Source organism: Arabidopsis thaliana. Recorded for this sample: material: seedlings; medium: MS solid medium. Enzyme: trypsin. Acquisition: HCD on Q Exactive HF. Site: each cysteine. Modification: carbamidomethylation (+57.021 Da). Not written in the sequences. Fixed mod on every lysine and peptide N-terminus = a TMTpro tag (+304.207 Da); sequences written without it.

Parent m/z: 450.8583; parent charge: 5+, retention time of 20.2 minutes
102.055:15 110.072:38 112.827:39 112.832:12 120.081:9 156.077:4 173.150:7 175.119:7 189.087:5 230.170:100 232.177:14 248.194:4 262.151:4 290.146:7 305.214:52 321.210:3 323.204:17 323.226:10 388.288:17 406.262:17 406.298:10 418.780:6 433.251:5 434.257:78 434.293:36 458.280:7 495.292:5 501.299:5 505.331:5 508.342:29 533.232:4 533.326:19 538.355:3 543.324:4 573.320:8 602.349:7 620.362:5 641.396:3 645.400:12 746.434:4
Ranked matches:
* EVSEEGKTHHGK | 99%
Formula: C79[13C]21H163N21[15N]6O30
Error: -1.5 ppm
Intensity explained: 56%
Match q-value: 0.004
Protein match: Aquaporin PIP2-7 (PIP2-7, P93004)
Species: Arabidopsis thaliana
Observed mass: 2249.255 Da
Marked peaks:
- E immonium, 102.055
- H immonium, 110.072
- cleaved tag, 305.214
- y3++, 323.204
- a1+, 406.262
- y5-H2O++, 433.251
- b1+, 434.257
- y1-NH3+, 434.293
- y7+++, 458.280
- y8+++, 501.299
- a2+, 505.331
- y2+, 508.342
- b2+, 533.326
- y10+++, 573.320
- b3-H2O+, 602.349
- b3+, 620.362
- y3+, 645.400